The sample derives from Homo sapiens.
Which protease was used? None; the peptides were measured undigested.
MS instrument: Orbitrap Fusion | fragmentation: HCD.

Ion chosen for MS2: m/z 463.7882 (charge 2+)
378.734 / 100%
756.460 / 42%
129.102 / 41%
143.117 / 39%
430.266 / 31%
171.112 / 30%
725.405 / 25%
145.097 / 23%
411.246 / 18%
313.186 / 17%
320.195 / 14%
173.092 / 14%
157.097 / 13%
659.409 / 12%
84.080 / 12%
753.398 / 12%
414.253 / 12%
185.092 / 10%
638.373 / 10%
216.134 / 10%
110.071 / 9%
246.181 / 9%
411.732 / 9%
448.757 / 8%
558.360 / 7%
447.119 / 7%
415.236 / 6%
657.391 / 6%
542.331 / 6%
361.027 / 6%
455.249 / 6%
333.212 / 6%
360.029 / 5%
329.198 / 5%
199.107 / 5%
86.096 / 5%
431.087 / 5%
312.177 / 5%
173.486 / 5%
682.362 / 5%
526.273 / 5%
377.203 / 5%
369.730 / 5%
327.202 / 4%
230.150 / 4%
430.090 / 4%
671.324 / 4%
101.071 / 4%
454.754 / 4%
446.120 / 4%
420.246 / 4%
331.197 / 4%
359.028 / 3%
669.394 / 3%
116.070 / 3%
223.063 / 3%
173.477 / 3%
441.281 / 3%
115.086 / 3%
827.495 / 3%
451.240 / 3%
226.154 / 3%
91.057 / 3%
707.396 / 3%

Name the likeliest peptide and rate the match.
VAPTKPSKV
Posterior probability: 99%
Other candidates: none

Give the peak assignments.
378.73 [y7^2+], 756.46 [y7], 143.12 [a2], 430.27 [y4], 171.11 [b2], 313.19 [int. KPS], 157.10 [int. PS-CO], 659.41 [y6], 84.08 [imm(K-NH3)], 414.25 [y8^2+], 185.09 [int. PS], 216.13 [int. SK], 246.18 [y2], 558.36 [y5], 333.21 [y3], 199.11 [int. PT], 369.73 [y7-H2O^2+], 327.20 [int. PTK], 230.15 [int. TK], 441.28 [int. KPSK], 827.50 [y8], 226.15 [int. KP]

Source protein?
Filamin-A (FLNA, P21333), residues 1062 to 1070.